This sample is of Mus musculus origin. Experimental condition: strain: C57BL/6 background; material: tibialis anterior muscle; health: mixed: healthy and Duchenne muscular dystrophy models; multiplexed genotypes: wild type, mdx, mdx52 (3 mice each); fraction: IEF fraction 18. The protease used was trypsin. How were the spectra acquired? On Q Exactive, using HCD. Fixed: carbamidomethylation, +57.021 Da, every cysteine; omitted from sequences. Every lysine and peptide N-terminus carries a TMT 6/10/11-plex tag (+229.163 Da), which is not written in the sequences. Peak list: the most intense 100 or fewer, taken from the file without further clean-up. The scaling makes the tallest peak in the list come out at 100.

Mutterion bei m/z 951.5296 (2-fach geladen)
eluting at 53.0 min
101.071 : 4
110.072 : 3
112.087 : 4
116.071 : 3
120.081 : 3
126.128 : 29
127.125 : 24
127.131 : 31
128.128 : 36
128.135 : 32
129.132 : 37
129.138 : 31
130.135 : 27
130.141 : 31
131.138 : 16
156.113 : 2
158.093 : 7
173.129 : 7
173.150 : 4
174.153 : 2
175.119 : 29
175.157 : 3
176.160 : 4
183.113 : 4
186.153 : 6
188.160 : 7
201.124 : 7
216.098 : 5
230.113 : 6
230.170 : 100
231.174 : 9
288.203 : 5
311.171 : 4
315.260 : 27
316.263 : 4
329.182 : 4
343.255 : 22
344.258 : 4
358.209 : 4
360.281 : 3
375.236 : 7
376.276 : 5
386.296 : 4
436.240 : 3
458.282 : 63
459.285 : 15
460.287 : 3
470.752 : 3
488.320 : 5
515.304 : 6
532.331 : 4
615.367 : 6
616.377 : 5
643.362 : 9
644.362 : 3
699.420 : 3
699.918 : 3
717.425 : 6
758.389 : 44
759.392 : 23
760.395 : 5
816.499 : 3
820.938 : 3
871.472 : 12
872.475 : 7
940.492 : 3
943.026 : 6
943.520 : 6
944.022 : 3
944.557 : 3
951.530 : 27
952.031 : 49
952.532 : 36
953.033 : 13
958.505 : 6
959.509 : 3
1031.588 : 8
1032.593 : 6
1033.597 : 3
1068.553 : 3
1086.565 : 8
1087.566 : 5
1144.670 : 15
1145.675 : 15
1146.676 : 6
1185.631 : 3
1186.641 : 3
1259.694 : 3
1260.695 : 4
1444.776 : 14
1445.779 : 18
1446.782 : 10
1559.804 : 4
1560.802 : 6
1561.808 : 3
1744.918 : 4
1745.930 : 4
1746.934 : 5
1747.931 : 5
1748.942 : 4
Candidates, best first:
#1 IDGQDISQVTQISLR - 0.99
Modified residues: only the fixed ones | Molecular formula: C78[13C]4H141N22[15N]O28 | Monoisotopic mass: 1901.0421 Da | Precursor mass error: +1.3 ppm | Explained intensity: 91% | Source protein: ATP-binding cassette sub-family B member 6 (Abcb6, Q9DC29) | Taxon: Mus musculus | Measured neutral mass: 1901.045 Da | Stretches of unproven order: T10-Q11
What each peak is: 101.071: immonium Q, 112.087: immonium R-NH3, 126.128: reporter, 127.125: reporter, 127.131: reporter, 128.128: reporter, 128.135: reporter, 129.132: reporter, 129.138: reporter, 130.135: reporter, 130.141: reporter, 131.138: reporter, 158.093: y1-NH3, 173.129: int(IS-CO), 175.119: y1, 183.113: int(IS-H2O), 201.124: int(IS), 216.098: int(SQ), 230.113: int(TQ), 230.170: cleaved tag, 231.174: cleaved tag isotope, 288.203: y2, 311.171: int(ISQ-H2O), 315.260: a1, 316.263: a1 isotope, 329.182: int(ISQ), 343.255: b1, 344.258: b1 isotope, 358.209: y3-NH3, 375.236: y3, 458.282: b2, 459.285: b2 isotope, 460.287: b2 2nd isotope, 488.320: y4, 515.304: b3, 615.367: a4, 643.362: b4, 644.362: b4 isotope, 699.420: y6-H2O, 717.425: y6, 758.389: b5, 759.392: b5 isotope, 760.395: b5 2nd isotope, 816.499: y7, 871.472: b6, 872.475: b6 isotope, 940.492: b7-H2O, 944.557: y8, 951.530: parent 2+, 952.031: parent 2+ isotope, 952.532: parent 2+ 2nd isotope, 953.033: parent 2+ 3rd isotope, 958.505: b7, 959.509: b7 isotope, 1031.588: y9, 1032.593: y9 isotope, 1033.597: y9 2nd isotope, 1068.553: b8-H2O, 1086.565: b8, 1087.566: b8 isotope, 1144.670: y10, 1145.675: y10 isotope, 1146.676: y10 2nd isotope, 1185.631: b9, 1186.641: b9 isotope, 1259.694: y11, 1260.695: y11 isotope, 1444.776: y13, 1445.779: y13 isotope, 1446.782: y13 2nd isotope, 1559.804: y14, 1560.802: y14 isotope, 1561.808: y14 2nd isotope